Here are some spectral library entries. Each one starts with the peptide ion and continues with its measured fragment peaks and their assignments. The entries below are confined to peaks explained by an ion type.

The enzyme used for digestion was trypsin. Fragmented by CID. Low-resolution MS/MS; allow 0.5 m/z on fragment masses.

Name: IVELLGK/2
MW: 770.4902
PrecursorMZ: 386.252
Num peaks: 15
185.14 27 a(2)
204.10 2 y(2)
213.13 21 b(2)
317.24 2 y(3)
342.26 3 b(3)
377.38 3 parent-H2O++
430.33 6 y(4)
455.43 8 b(4)
456.42 3 b(4) 13C
541.38 2 y(5)-H2O
559.37 100 y(5)
560.31 19 y(5) 13C
568.44 2 b(5)
658.45 15 y(6)
659.41 3 y(6) 13C
Certainty: confident